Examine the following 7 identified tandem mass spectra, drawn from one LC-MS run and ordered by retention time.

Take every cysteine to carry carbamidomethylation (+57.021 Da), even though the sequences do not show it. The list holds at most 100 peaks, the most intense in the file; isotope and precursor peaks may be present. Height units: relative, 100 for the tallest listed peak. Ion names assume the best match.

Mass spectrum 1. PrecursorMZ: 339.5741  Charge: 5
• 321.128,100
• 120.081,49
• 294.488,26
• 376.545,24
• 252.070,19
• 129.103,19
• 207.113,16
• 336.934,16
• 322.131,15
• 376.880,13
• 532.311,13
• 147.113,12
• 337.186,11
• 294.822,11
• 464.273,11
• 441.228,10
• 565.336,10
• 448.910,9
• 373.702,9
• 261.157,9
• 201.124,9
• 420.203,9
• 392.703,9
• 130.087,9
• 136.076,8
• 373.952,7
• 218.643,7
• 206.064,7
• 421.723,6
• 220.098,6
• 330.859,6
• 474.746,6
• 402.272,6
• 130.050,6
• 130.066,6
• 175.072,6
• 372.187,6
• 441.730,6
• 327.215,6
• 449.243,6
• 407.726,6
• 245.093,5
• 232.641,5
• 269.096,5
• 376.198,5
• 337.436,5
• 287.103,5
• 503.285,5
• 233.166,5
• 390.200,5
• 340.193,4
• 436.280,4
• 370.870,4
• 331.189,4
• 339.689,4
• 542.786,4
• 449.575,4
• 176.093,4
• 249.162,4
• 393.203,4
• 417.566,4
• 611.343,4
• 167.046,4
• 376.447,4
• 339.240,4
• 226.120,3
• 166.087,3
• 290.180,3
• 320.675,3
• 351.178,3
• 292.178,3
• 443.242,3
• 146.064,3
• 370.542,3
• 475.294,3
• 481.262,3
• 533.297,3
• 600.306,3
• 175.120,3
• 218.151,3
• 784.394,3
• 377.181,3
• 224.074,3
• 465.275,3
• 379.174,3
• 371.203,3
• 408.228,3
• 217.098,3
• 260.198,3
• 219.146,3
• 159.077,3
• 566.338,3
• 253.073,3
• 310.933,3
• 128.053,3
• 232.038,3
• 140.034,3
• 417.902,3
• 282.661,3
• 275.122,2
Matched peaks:
| m/z | ion |
|---|---|
| 147.11 | y1 |
| 261.16 | y2 |
| 390.20 | y3 |
| 503.29 | y4 |
| 320.68 | y5^2+ |
| 784.39 | y7 |
| 392.70 | y7^2+ |
| 441.23 | y8^2+ |
| 294.49 | y8^3+ |
| 448.91 | y12^3+ |
| 129.10 | y1-H2O |
| 130.09 | y1-NH3 |
| 372.19 | y3-H2O |
| 175.07 | a2 |
| 327.22 | GIR internal |
| 379.17 | HPSG internal |
| 464.27 | GIRH internal |
| 120.08 | immonium F |
| 294.82 | y8^3+ M+1 |
| 393.20 | y7^2+ M+1 |
| 441.73 | y8^2+ M+1 |
| 449.24 | y12^3+ M+1 |
| 449.58 | y12^3+ M+2 |
| 465.28 | GIRH internal M+1 |
Interpretation: DSFGIRHPSGHLENK (0.99)
Calculated mass: 1692.8332 Da
Precursor mass error: +0.5 ppm
Bond coverage: 8 of 14
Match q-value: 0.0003
From protein: Alpha-aminoadipic semialdehyde synthase, mitochondrial (Aass, Q99K67)
Species: Mus musculus
Observed mass: 1692.834 Da

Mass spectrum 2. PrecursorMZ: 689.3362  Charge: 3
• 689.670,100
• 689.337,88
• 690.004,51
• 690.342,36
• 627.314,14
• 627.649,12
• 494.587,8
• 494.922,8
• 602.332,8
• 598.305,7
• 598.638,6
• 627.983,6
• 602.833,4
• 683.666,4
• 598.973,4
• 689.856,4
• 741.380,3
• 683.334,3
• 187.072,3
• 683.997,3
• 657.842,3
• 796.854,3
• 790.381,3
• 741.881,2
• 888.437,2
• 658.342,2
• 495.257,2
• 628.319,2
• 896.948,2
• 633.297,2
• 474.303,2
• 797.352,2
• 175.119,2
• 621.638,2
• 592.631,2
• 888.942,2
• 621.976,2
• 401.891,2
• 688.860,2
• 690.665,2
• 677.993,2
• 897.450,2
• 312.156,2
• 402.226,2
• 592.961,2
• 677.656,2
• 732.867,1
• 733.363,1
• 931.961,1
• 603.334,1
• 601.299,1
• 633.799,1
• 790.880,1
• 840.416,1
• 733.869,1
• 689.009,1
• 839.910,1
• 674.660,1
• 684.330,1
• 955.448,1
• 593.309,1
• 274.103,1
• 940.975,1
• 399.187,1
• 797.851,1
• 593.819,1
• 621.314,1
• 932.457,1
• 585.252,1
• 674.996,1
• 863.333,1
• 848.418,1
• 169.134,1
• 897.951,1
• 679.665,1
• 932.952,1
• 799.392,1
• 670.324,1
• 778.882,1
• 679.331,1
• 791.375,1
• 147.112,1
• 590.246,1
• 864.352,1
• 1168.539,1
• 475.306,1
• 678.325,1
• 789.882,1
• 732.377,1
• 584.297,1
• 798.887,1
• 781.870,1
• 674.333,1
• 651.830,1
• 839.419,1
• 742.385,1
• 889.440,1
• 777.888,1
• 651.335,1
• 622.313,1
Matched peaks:
| m/z | ion |
|---|---|
| 175.12 | y1 |
| 474.30 | y4 |
| 602.33 | y11^2+ |
| 741.38 | y13^2+ |
| 798.89 | y14^2+ |
| 848.42 | y15^2+ |
| 896.95 | y16^2+ |
| 598.31 | y16^3+ |
| 627.31 | y17^3+ |
| 670.32 | y18^3+ |
| 187.07 | b2 |
| 274.10 | b3 |
| 585.25 | b6 |
| 863.33 | b8 |
| 796.85 | b15^2+ |
| 593.82 | y11-NH3^2+ |
| 651.34 | y12-NH3^2+ |
| 732.38 | y13-H2O^2+ |
| 732.87 | y13-NH3^2+ |
| 789.88 | y14-H2O^2+ |
| 790.38 | y14-NH3^2+ |
| 839.42 | y15-H2O^2+ |
| 839.91 | y15-NH3^2+ |
| 888.44 | y16-NH3^2+ |
| 931.96 | y17-NH3^2+ |
| 683.33 | precursor-H2O^3+ |
| 689.34 | precursor^3+ |
| 312.16 | PVD internal |
| 399.19 | SPVD internal |
| 590.25 | PVDYD internal |
| 475.31 | y4 M+1 |
| 598.64 | y16^3+ M+1 |
| 598.97 | y16^3+ M+2 |
| 602.83 | y11^2+ M+1 |
| 603.33 | y11^2+ M+2 |
| 627.65 | y17^3+ M+1 |
| 627.98 | y17^3+ M+2 |
| 628.32 | y17^3+ M+3 |
| 651.83 | y12-NH3^2+ M+1 |
| 683.67 | precursor-H2O^3+ M+1 |
| 684.00 | precursor-H2O^3+ M+2 |
| 684.33 | precursor-H2O^3+ M+3 |
| 689.67 | precursor^3+ M+1 |
| 690.00 | precursor^3+ M+2 |
| 690.34 | precursor^3+ M+3 |
| 733.36 | y13-NH3^2+ M+1 |
| 733.87 | y13-NH3^2+ M+2 |
| 741.88 | y13^2+ M+1 |
| 742.39 | y13^2+ M+2 |
| 790.88 | y14-NH3^2+ M+1 |
| 791.38 | y14-NH3^2+ M+2 |
| 797.35 | b15^2+ M+1 |
| 797.85 | b15^2+ M+2 |
| 799.39 | y14^2+ M+1 |
| 840.42 | y15-NH3^2+ M+1 |
| 888.94 | y16-NH3^2+ M+1 |
| 889.44 | y16-NH3^2+ M+2 |
| 897.45 | y16^2+ M+1 |
| 897.95 | y16^2+ M+2 |
| 932.46 | y17-NH3^2+ M+1 |
| 932.95 | y17-NH3^2+ M+2 |
Interpretation: GESPVDYDGGRTRSDIVSR (0.99)
Calculated mass: 2064.9825 Da
Precursor mass error: +2.1 ppm
Bond coverage: 9 of 18
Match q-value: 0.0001
From protein: Protein disulfide-isomerase A6 (Pdia6, Q922R8)
Species: Mus musculus
Observed mass: 2064.987 Da

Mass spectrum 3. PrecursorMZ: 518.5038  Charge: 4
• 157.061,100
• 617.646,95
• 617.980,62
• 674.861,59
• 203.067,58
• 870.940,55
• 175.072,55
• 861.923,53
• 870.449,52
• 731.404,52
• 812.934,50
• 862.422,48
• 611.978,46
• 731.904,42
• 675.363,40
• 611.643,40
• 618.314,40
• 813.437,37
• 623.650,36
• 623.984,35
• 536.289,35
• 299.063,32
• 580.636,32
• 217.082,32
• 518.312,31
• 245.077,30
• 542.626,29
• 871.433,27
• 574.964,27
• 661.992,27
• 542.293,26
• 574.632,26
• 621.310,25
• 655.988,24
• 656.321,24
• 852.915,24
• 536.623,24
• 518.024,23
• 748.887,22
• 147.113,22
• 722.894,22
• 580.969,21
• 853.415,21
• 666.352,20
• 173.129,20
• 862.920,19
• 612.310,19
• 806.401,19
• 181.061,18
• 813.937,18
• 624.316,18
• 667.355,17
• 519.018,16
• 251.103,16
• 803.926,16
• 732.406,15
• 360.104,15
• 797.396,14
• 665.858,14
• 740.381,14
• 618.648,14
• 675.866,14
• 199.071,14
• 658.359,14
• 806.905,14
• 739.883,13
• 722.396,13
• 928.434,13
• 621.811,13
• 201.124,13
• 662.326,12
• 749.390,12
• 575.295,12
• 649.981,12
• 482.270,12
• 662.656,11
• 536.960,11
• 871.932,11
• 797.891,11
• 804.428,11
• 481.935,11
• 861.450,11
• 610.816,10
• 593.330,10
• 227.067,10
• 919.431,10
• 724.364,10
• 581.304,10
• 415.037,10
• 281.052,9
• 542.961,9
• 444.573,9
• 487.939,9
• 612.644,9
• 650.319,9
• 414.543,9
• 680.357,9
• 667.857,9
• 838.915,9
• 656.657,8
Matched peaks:
| m/z | ion |
|---|---|
| 147.11 | y1 |
| 593.33 | y9^2+ |
| 674.86 | y10^2+ |
| 731.40 | y11^2+ |
| 487.94 | y11^3+ |
| 812.93 | y12^2+ |
| 542.29 | y12^3+ |
| 870.45 | y13^2+ |
| 580.64 | y13^3+ |
| 623.65 | y14^3+ |
| 661.99 | y15^3+ |
| 203.07 | b2 |
| 665.86 | y10-H2O^2+ |
| 666.35 | y10-NH3^2+ |
| 722.40 | y11-H2O^2+ |
| 722.89 | y11-NH3^2+ |
| 803.93 | y12-H2O^2+ |
| 861.45 | y13-H2O^2+ |
| 175.07 | a2 |
| 360.10 | DED internal |
| 542.63 | y12^3+ M+1 |
| 542.96 | y12^3+ M+2 |
| 580.97 | y13^3+ M+1 |
| 581.30 | y13^3+ M+2 |
| 623.98 | y14^3+ M+1 |
| 624.32 | y14^3+ M+2 |
| 662.33 | y15^3+ M+1 |
| 662.66 | y15^3+ M+2 |
| 675.36 | y10^2+ M+1 |
| 675.87 | y10^2+ M+2 |
| 731.90 | y11^2+ M+1 |
| 732.41 | y11^2+ M+2 |
| 804.43 | y12-H2O^2+ M+1 |
| 813.44 | y12^2+ M+1 |
| 813.94 | y12^2+ M+2 |
Interpretation: SDEDYLYREELARFHK (0.99)
Calculated mass: 2069.9807 Da
Precursor mass error: +2.6 ppm
Bond coverage: 8 of 15
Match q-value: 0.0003
From protein: NADPH--cytochrome P450 reductase (Por, P37040)
Species: Mus musculus
Observed mass: 2069.986 Da

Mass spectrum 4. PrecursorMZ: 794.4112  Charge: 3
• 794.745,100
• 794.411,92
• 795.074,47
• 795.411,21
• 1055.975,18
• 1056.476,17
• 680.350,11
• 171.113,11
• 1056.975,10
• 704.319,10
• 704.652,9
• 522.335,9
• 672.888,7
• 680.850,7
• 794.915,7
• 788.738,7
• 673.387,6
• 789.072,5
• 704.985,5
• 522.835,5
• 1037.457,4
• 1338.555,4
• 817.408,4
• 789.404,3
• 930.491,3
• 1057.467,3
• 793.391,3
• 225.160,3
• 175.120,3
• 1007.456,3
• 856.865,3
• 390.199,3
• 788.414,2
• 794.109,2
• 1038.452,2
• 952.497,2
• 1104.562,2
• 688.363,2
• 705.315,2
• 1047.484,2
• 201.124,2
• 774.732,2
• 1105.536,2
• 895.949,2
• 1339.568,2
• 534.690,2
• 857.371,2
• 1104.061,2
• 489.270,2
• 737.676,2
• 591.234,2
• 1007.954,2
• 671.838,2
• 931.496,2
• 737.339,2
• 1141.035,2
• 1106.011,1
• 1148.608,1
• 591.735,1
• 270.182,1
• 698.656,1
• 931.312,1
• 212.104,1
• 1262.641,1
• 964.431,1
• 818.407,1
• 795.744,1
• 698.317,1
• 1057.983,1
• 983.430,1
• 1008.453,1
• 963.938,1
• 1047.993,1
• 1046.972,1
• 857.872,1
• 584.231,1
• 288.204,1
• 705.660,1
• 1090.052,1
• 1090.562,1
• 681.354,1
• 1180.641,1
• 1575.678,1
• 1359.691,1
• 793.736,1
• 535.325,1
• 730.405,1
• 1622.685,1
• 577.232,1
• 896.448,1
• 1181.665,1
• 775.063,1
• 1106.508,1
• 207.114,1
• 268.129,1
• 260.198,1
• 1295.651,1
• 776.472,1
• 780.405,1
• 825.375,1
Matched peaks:
| m/z | ion |
|---|---|
| 175.12 | y1 |
| 288.20 | y2 |
| 522.34 | y8^2+ |
| 672.89 | y10^2+ |
| 730.41 | y11^2+ |
| 895.95 | y14^2+ |
| 952.50 | y15^2+ |
| 1037.46 | b9 |
| 1338.56 | b11 |
| 1104.06 | b18^2+ |
| 207.11 | a2 |
| 788.41 | precursor-H2O^3+ |
| 788.74 | precursor-NH3^3+ |
| 794.41 | precursor^3+ |
| 522.84 | y8^2+ M+1 |
| 673.39 | y10^2+ M+1 |
| 789.07 | precursor-NH3^3+ M+1 |
| 789.40 | precursor-NH3^3+ M+2 |
| 794.75 | precursor^3+ M+1 |
| 795.07 | precursor^3+ M+2 |
| 795.41 | precursor^3+ M+3 |
| 896.45 | y14^2+ M+1 |
| 1038.45 | b9 M+1 |
| 1104.56 | b18^2+ M+1 |
| 1339.57 | b11 M+1 |
Interpretation: SFSRISDEDWDIIHRVHLR (0.99)
Calculated mass: 2380.2036 Da
Precursor mass error: +3.4 ppm
Bond coverage: 7 of 18
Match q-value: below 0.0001
From protein: Peroxisomal multifunctional enzyme type 2 (Hsd17b4, P51660)
Species: Mus musculus
Observed mass: 2380.212 Da
Likely also present: DIPNENELQFQIK (2+), giving y2 260.20, y4 535.33, y6 776.47, y10 1262.64, y11 1359.69

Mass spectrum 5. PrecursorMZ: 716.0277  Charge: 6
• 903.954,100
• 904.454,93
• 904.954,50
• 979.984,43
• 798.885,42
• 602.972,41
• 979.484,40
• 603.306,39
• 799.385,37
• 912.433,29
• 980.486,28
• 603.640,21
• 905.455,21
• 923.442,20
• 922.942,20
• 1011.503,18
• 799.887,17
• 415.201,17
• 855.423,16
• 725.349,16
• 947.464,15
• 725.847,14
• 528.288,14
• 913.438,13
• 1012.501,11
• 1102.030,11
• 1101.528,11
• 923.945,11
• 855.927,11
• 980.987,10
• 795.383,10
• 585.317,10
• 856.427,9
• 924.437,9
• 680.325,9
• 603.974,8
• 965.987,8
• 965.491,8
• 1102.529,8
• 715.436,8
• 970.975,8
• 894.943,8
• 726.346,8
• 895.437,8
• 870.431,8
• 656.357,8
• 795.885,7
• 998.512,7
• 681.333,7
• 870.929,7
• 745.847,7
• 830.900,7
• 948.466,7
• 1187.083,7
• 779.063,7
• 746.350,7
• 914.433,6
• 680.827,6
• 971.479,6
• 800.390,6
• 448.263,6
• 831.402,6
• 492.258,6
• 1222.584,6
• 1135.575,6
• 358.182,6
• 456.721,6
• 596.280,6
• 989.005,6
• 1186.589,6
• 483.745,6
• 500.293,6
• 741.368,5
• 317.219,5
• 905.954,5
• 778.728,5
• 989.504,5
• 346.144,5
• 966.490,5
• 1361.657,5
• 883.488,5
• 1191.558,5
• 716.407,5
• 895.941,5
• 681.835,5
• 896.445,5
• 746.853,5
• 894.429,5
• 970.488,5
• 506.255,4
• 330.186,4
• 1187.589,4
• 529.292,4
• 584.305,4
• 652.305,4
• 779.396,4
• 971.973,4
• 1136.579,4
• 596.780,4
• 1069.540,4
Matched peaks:
| m/z | ion |
|---|---|
| 317.22 | y3 |
| 448.26 | y4 |
| 585.32 | y5 |
| 656.36 | y6 |
| 883.49 | y8 |
| 998.51 | y9 |
| 1135.58 | y10 |
| 725.35 | y13^2+ |
| 798.89 | y14^2+ |
| 903.95 | y16^2+ |
| 602.97 | y16^3+ |
| 989.01 | y18^2+ |
| 778.73 | y21^3+ |
| 741.37 | b8 |
| 855.42 | b9 |
| 912.43 | b10 |
| 456.72 | b10^2+ |
| 1011.50 | b11 |
| 506.26 | b11^2+ |
| 652.31 | b13^2+ |
| 894.43 | b17^2+ |
| 922.94 | b18^2+ |
| 979.48 | b19^2+ |
| 1101.53 | b21^2+ |
| 1186.59 | b23^2+ |
| 894.94 | y16-H2O^2+ |
| 970.49 | b19-H2O^2+ |
| 970.98 | b19-NH3^2+ |
| 358.18 | IPM(+15.99) internal |
| 415.20 | GIPM(+15.99) internal |
| 528.29 | PM(+15.99)IGI internal |
| 529.29 | PM(+15.99)IGI internal M+1 |
| 603.31 | y16^3+ M+1 |
| 603.64 | y16^3+ M+2 |
| 603.97 | y16^3+ M+3 |
| 725.85 | y13^2+ M+1 |
| 726.35 | y13^2+ M+2 |
| 779.06 | y21^3+ M+1 |
| 779.40 | y21^3+ M+2 |
| 799.39 | y14^2+ M+1 |
| 799.89 | y14^2+ M+2 |
| 800.39 | y14^2+ M+3 |
| 856.43 | b9 M+1 |
| 895.44 | y16-H2O^2+ M+1 |
| 895.94 | y16-H2O^2+ M+2 |
| 896.45 | y16-H2O^2+ M+3 |
| 904.45 | y16^2+ M+1 |
| 904.95 | y16^2+ M+2 |
| 905.46 | y16^2+ M+3 |
| 913.44 | b10 M+1 |
| 914.43 | b10 M+2 |
| 923.44 | b18^2+ M+1 |
| 923.95 | b18^2+ M+2 |
| 971.48 | b19-NH3^2+ M+1 |
| 971.97 | b19-NH3^2+ M+2 |
| 979.98 | b19^2+ M+1 |
| 980.49 | b19^2+ M+2 |
| 980.99 | b19^2+ M+3 |
| 989.50 | y18^2+ M+1 |
| 1012.50 | b11 M+1 |
| 1102.03 | b21^2+ M+1 |
| 1102.53 | b21^2+ M+2 |
| 1136.58 | y10 M+1 |
| 1187.08 | b23^2+ M+1 |
| 1187.59 | b23^2+ M+2 |
Interpretation: AFVTHGGANGVYEAIYHGIPM(+15.99)IGIPLFGEQHDNIAHMVAK (0.99)
Calculated mass: 4290.1143 Da
Precursor mass error: +1.9 ppm
Bond coverage: 21 of 39
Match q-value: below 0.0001
Observed mass: 4290.123 Da

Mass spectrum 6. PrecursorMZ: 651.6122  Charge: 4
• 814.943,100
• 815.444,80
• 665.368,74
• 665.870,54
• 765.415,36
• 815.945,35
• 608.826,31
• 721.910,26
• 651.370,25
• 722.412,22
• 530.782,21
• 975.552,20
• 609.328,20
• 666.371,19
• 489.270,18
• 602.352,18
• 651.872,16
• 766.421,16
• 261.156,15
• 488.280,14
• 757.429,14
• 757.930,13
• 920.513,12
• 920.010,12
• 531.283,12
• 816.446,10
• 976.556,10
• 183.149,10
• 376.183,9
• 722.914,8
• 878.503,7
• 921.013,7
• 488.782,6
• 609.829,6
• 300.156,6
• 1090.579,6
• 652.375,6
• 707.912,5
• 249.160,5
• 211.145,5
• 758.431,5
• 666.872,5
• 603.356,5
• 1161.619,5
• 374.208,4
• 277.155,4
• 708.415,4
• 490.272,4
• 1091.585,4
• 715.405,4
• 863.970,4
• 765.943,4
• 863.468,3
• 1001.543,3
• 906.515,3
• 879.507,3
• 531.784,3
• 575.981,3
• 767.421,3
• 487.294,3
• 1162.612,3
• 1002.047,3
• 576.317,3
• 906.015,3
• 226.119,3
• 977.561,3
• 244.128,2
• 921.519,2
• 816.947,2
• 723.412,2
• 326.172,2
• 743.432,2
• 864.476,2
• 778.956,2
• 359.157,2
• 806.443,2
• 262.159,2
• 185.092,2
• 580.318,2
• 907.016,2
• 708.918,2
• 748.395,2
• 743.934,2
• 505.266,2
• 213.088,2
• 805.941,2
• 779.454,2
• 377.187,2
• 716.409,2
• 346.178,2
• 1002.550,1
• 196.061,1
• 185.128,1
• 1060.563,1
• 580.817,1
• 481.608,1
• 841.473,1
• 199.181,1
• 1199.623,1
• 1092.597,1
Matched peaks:
| m/z | ion |
|---|---|
| 261.16 | y2 |
| 376.18 | y3 |
| 489.27 | y4 |
| 602.35 | y5 |
| 765.42 | y6 |
| 878.50 | y7 |
| 975.55 | y8 |
| 488.28 | y8^2+ |
| 1090.58 | y9 |
| 1161.62 | y10 |
| 1060.56 | b9 |
| 530.78 | b9^2+ |
| 580.32 | b10^2+ |
| 608.83 | b11^2+ |
| 665.37 | b12^2+ |
| 721.91 | b13^2+ |
| 481.61 | b13^3+ |
| 757.43 | b14^2+ |
| 814.94 | b15^2+ |
| 863.47 | b16^2+ |
| 575.98 | b16^3+ |
| 920.01 | b17^2+ |
| 1001.54 | b18^2+ |
| 244.13 | y2-NH3 |
| 359.16 | y3-NH3 |
| 748.40 | y6-NH3 |
| 374.21 | y6-H2O^2+ |
| 1199.62 | b11-NH3 |
| 805.94 | b15-H2O^2+ |
| 183.15 | PL-CO internal |
| 185.09 | DP-CO internal |
| 185.13 | IA internal |
| 211.15 | PL internal |
| 213.09 | DP internal |
| 249.16 | LY-CO internal |
| 277.16 | LY internal |
| 300.16 | IAD internal |
| 326.17 | DPL internal |
| 487.29 | PLYI internal |
| 505.27 | YILD internal |
| 715.41 | PLYILD internal |
| 262.16 | y2 M+1 |
| 377.19 | y3 M+1 |
| 488.78 | y8^2+ M+1 |
| 490.27 | y4 M+1 |
| 531.28 | b9^2+ M+1 |
| 531.78 | b9^2+ M+2 |
| 576.32 | b16^3+ M+1 |
| 580.82 | b10^2+ M+1 |
| 603.36 | y5 M+1 |
| 609.33 | b11^2+ M+1 |
| 609.83 | b11^2+ M+2 |
| 665.87 | b12^2+ M+1 |
| 666.37 | b12^2+ M+2 |
| 666.87 | b12^2+ M+3 |
| 716.41 | PLYILD internal M+1 |
| 722.41 | b13^2+ M+1 |
| 722.91 | b13^2+ M+2 |
| 723.41 | b13^2+ M+3 |
| 757.93 | b14^2+ M+1 |
| 758.43 | b14^2+ M+2 |
| 766.42 | y6 M+1 |
| 767.42 | y6 M+2 |
| 806.44 | b15-H2O^2+ M+1 |
| 815.44 | b15^2+ M+1 |
| 815.95 | b15^2+ M+2 |
| 816.45 | b15^2+ M+3 |
| 863.97 | b16^2+ M+1 |
| 864.48 | b16^2+ M+2 |
| 879.51 | y7 M+1 |
| 920.51 | b17^2+ M+1 |
| 921.01 | b17^2+ M+2 |
| 921.52 | b17^2+ M+3 |
| 976.56 | y8 M+1 |
| 977.56 | y8 M+2 |
| 1002.05 | b18^2+ M+1 |
| 1002.55 | b18^2+ M+2 |
| 1091.59 | y9 M+1 |
| 1092.60 | y9 M+2 |
Interpretation: SRLVREGFDVGIIADPLYILDNK (0.99)
Calculated mass: 2602.4119 Da
Precursor mass error: +3.0 ppm
Bond coverage: 13 of 22
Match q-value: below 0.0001
From protein: Long-chain fatty acid transport protein 5 (Slc27a5, Q4LDG0)
Species: Mus musculus
Observed mass: 2602.420 Da

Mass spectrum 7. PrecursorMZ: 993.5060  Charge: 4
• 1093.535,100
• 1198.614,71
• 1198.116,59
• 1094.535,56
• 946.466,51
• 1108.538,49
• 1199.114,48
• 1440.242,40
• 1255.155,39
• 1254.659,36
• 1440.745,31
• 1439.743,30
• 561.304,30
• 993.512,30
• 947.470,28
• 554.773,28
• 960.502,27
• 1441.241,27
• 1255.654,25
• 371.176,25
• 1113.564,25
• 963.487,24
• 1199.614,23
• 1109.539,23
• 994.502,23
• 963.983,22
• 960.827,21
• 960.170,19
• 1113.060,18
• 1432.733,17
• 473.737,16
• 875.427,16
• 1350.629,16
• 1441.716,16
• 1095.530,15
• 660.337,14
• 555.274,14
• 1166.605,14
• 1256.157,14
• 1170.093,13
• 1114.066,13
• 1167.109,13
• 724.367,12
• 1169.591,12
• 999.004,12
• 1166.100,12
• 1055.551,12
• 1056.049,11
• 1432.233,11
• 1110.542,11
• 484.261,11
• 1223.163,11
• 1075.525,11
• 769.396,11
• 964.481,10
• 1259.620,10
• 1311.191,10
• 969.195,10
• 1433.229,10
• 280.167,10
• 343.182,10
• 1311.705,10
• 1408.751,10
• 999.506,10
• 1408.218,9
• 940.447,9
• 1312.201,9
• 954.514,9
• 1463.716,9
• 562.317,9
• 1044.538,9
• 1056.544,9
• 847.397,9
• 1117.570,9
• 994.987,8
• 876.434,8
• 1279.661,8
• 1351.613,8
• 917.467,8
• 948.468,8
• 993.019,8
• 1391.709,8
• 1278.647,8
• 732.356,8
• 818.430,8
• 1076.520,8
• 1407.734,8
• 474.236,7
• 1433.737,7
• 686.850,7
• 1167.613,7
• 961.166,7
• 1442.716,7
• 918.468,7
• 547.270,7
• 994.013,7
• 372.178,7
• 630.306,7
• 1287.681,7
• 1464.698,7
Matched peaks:
| m/z | ion |
|---|---|
| 561.30 | y5 |
| 724.37 | y6 |
| 940.45 | y8 |
| 1108.54 | y10 |
| 554.77 | y10^2+ |
| 1278.65 | y12 |
| 1441.72 | y13 |
| 963.49 | y17^2+ |
| 999.00 | y18^2+ |
| 1055.55 | y19^2+ |
| 1113.06 | y20^2+ |
| 1169.59 | y21^2+ |
| 1198.12 | y22^2+ |
| 1254.66 | y23^2+ |
| 1311.19 | y24^2+ |
| 1439.74 | y26^2+ |
| 960.17 | y26^3+ |
| 660.34 | b7 |
| 875.43 | b9 |
| 946.47 | b10 |
| 1093.54 | b11 |
| 1350.63 | b13 |
| 1463.72 | b14 |
| 917.47 | b26^3+ |
| 1432.23 | b27^2+ |
| 1044.54 | y10-CH4SO |
| 769.40 | y14-NH3^2+ |
| 1407.73 | y26-CH4SO^2+ |
| 1075.53 | b11-H2O |
| 918.47 | a10 |
| 371.18 | PCI internal |
| 372.18 | PHH internal |
| 484.26 | PCIL internal |
| 555.27 | y10^2+ M+1 |
| 876.43 | b9 M+1 |
| 947.47 | b10 M+1 |
| 948.47 | b10 M+2 |
| 960.50 | y26^3+ M+1 |
| 960.83 | y26^3+ M+2 |
| 961.17 | y26^3+ M+3 |
| 963.98 | y17^2+ M+1 |
| 964.48 | y17^2+ M+2 |
| 999.51 | y18^2+ M+1 |
| 1056.05 | y19^2+ M+1 |
| 1056.54 | y19^2+ M+2 |
| 1076.52 | b11-H2O M+1 |
| 1094.54 | b11 M+1 |
| 1095.53 | b11 M+2 |
| 1109.54 | y10 M+1 |
| 1110.54 | y10 M+2 |
| 1113.56 | y20^2+ M+1 |
| 1114.07 | y20^2+ M+2 |
| 1170.09 | y21^2+ M+1 |
| 1198.61 | y22^2+ M+1 |
| 1199.11 | y22^2+ M+2 |
| 1199.61 | y22^2+ M+3 |
| 1255.16 | y23^2+ M+1 |
| 1255.65 | y23^2+ M+2 |
| 1256.16 | y23^2+ M+3 |
| 1279.66 | y12 M+1 |
| 1432.73 | b27^2+ M+1 |
| 1433.23 | b27^2+ M+2 |
| 1433.74 | b27^2+ M+3 |
| 1440.24 | y26^2+ M+1 |
| 1440.75 | y26^2+ M+2 |
| 1441.24 | y26^2+ M+3 |
| 1442.72 | y13 M+1 |
Interpretation: VPGSYGVSQAFPCILGLDLAPHHIYGLPASEYPGLM(+15.99)K (0.98)
Calculated mass: 3969.9798 Da
Precursor mass error: +3.8 ppm
Bond coverage: 19 of 36
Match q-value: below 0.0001
From protein: Peroxisomal sarcosine oxidase (Pipox, Q9D826)
Species: Mus musculus
Observed mass: 3969.995 Da

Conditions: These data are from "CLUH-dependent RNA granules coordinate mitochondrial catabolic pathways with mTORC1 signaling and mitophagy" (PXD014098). Organism: Mus musculus. The study asks how the mRNA-binding protein CLUH organises mitochondrial metabolism in liver cells in response to nutrients. Label-free proteomics compared primary hepatocytes from liver-specific Cluh knockout mice and wild-type littermates, under basal glucose-rich medium and after 2 h of HBSS starvation. The sample: material: primary hepatocytes; genotype: liver-specific Cluh knockout. Proteins were digested with trypsin. Spectra were recorded on Q Exactive using HCD fragmentation.